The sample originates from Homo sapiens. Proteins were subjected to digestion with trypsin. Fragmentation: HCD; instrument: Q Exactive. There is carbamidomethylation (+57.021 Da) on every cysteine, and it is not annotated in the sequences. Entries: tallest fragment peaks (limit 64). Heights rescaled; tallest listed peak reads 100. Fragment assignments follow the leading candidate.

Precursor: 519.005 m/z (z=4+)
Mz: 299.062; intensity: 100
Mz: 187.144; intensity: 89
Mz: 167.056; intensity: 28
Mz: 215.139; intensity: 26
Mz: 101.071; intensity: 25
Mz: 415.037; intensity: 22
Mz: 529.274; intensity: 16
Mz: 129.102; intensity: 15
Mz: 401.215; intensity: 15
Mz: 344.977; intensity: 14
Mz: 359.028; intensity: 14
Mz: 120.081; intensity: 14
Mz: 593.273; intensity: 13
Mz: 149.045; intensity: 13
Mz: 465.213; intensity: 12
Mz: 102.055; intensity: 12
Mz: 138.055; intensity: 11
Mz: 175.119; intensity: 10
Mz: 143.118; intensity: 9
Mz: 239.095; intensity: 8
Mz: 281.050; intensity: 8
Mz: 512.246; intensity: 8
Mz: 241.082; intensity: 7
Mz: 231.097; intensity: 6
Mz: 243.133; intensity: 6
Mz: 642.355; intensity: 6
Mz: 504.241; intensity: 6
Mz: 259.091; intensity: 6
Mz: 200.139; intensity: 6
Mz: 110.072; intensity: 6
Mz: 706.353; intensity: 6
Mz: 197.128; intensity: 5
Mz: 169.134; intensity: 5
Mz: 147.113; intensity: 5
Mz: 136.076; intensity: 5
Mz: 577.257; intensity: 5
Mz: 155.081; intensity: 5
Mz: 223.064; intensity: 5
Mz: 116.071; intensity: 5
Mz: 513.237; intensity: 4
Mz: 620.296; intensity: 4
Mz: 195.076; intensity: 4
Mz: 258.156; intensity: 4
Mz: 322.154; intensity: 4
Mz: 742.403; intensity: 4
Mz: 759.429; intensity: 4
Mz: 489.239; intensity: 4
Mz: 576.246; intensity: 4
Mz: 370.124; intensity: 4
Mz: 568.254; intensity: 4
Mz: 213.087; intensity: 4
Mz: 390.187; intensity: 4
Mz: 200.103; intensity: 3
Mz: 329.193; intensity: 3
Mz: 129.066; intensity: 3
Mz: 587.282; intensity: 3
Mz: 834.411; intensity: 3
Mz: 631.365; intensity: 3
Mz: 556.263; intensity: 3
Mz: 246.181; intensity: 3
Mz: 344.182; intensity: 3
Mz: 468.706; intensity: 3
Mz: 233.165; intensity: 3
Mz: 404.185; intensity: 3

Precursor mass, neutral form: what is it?
The m/z less the proton mass (1.00728), all multiplied by 4, is 2071.991 Da.

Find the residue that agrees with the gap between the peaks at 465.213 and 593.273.
The interval measures 128.060 and matches glutamine (Q), residue mass 128.059.

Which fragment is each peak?
101.071 immonium Q, 102.055 immonium E, 110.072 immonium H, 175.119 y(1), 187.144 a(2), 197.128 b(2)-H2O, 215.139 b(2), 258.156 y(2)-CH4SO, 322.154 y(2), 344.182 b(3), 390.187 b(10)+++, 401.215 y(3)-CH4SO, 465.213 y(3), 529.274 y(4)-CH4SO, 576.246 y(4)-NH3, 593.273 y(4), 620.296 b(11)++, 642.355 y(5)-CH4SO, 706.353 y(5), 834.411 y(6)

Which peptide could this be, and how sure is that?
1) TLEEEAKTHEAQIQE(+14.02)M(+15.99)R, 90%

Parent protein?
Myosin-9 (MYH9, P35579), residues 1175 to 1191.

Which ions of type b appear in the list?
b2, b3, b10 and b11.

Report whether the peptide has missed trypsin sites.
1, C-terminal to K7.

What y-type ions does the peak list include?
y1, y2, y3, y4, y5 and y6.